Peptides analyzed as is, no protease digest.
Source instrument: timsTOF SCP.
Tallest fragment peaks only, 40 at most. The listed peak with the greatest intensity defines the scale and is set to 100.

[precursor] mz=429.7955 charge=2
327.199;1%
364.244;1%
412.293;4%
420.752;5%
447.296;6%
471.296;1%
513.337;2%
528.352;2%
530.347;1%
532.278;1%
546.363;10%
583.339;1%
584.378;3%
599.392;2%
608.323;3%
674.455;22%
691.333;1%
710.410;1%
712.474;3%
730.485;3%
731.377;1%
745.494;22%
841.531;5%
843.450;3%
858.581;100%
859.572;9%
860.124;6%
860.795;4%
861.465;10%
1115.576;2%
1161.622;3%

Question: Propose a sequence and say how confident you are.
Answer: IAKVTAKK
Reliability: 99%

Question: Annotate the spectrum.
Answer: y4 447.296, y5 546.363, y6 674.455, y7 745.494, b4 412.293, b5 513.337, b6 584.378, b7 712.474, y5-H2O 528.352, y7-H2O^2 364.244, parent 858.581, parent iso1 859.572

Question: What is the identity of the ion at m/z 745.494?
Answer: m/z 745.494 is identified as y7, representing the last 7 residues (AKVTAKK), charge 1+.

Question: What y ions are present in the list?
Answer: y4, y5, y6 and y7.

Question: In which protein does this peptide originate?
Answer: MICOS complex subunit MIC27 (APOOL, Q6UXV4), residues 160 to 167.

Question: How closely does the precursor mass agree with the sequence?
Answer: Using the theoretical m/z of 429.7922, one obtains an error of +7.7 ppm.